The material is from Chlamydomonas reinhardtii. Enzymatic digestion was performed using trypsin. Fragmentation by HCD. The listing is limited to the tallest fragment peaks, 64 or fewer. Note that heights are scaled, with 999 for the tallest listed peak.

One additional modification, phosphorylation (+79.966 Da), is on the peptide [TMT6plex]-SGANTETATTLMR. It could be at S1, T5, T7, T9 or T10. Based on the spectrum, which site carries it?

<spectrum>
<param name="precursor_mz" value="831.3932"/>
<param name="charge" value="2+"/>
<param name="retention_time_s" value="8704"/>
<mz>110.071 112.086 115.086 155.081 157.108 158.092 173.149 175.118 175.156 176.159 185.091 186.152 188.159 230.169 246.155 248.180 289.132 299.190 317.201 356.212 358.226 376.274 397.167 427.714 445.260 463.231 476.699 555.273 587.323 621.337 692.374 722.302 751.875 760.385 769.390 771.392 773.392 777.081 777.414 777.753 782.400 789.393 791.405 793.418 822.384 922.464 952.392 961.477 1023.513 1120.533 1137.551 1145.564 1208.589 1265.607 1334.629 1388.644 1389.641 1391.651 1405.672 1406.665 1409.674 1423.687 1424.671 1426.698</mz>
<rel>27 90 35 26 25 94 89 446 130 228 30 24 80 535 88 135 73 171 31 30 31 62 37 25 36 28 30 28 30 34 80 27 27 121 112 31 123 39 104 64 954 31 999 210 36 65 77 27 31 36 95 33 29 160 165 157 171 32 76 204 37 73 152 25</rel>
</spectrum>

With the modification on S1 there is a fit to b1 at 397.167, y10 at 1137.551 and y12 at 1265.607; with it on T5 there is not. ion(s): y7 at 793.418, y10 at 1137.551 and y12 at 1265.607 | fits: S1 | does not fit: T7. Localization to S1 is in line with y7 at 793.418, y10 at 1137.551 and y12 at 1265.607; localization to T9 is not. S1 is the modified position, so the peptide reads [TMT6plex]-S[Phospho]GANTETATTLMR.

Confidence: 99%
Peak labels:
  112.086 imm. R-17
  157.108 y1-18
  158.092 y1-17
  175.118 y1
  230.169 tag ion
  289.132 y2-17
  356.212 b2-98
  397.167 b1
  621.337 y5
  692.374 y6
  722.302 b5-18
  782.400 prec-98^2
  793.418 y7
  822.384 prec-18^2
  922.464 y8
  952.392 b7-18
  1023.513 y9
  1120.533 y10-17
  1137.551 y10
  1145.564 b10-98
  1208.589 y11
  1265.607 y12